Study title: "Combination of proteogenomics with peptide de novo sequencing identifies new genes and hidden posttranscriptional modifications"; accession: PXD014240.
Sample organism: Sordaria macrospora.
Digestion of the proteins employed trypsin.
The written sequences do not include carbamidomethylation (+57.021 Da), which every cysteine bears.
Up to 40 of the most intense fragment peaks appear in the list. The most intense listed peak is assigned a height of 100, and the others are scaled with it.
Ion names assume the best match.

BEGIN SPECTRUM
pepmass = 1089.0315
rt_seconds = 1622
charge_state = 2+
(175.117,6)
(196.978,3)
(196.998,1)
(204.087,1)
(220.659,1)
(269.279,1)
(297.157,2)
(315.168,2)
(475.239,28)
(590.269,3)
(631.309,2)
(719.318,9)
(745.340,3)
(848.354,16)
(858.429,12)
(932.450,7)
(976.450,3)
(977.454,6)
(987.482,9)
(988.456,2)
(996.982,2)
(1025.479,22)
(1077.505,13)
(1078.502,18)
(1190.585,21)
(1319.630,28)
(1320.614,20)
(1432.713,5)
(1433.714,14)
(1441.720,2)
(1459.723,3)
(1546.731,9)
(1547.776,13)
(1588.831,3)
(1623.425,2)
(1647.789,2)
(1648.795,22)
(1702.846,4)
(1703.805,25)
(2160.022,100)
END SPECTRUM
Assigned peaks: 175.117 y1; 297.157 b3-H2O; 315.168 b3; 475.239 y3; 590.269 y4; 631.309 b6; 719.318 y5; 745.340 b7; 848.354 y6; 858.429 b8; 976.450 y7; 987.482 b9; 1077.505 y8; 1190.585 y9; 1319.630 y10; 1432.713 y11; 1441.720 b13-NH3; 1546.731 y12; 1647.789 y13; 1702.846 b15
Likeliest peptide: KGESQTNIEITKEEDWNR (99%)
Modifications: none
Error: +4.0 ppm
Bonds covered: 13 of 17
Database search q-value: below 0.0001
From protein: T-complex protein 1 subunit gamma (SMACR_02519, A0A8S8ZL63)
Protein positions: 249-266
Organism: Sordaria macrospora
Precursor neutral mass: 2176.048 Da
Order taken from the database: K1-E3, S4-Q5, W16-N17